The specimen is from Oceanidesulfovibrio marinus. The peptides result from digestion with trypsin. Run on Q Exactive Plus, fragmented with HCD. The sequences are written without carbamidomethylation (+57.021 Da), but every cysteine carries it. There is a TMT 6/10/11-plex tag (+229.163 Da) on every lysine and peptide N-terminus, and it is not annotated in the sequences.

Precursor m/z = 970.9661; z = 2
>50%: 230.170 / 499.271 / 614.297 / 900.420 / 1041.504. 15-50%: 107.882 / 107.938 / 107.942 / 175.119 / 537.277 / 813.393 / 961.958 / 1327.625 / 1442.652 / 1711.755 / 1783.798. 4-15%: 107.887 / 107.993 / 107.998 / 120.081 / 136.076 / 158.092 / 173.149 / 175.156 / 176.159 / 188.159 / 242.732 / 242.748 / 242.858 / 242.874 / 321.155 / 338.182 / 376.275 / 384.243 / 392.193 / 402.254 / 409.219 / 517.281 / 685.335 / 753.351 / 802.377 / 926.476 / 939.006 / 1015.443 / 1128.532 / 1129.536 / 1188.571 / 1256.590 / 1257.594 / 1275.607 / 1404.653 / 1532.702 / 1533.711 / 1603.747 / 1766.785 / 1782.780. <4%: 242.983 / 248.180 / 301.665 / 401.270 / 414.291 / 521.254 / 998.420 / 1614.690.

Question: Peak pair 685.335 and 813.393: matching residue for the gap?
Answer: The gap is 128.058, which matches glutamine (Q), residue mass 128.059.

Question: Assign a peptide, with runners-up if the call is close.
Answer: PGDDAQLDFSEQAYR (confidence 99%)

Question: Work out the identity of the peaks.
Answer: 499.271: b3 | 614.297: b4 | 230.170: whole tag | 900.420: y7 | 1041.504: b8 | 1327.625: y11 | 175.119: y1 | 1442.652: y12 | 537.277: y4 | 961.958: prec-18(2+) | 813.393: b6 | 321.155: y2-17 | 926.476: b7 | 685.335: b5 | 1404.653: b11 | 1015.443: y8 | 136.076: imm(Y) | 392.193: y3-17 | 120.081: imm(F) | 384.243: b2 | 158.092: y1-17 | 1275.607: b10 | 1188.571: b9 | 1257.594: b10-18 | 1129.536: y9 iso1 | 1128.532: y9 | 753.351: y6 | 409.219: y3 | 338.182: y2 | 1533.711: b12 iso1 | 1256.590: y10 | 1603.747: b13 | 1532.702: b12 | 1614.690: y14 | 998.420: y8-17

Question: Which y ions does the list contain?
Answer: y1, y2, y3, y4, y6, y7, y8, y9, y10, y11, y12 and y14.

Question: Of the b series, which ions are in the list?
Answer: b2, b3, b4, b5, b6, b7, b8, b9, b10, b11, b12 and b13.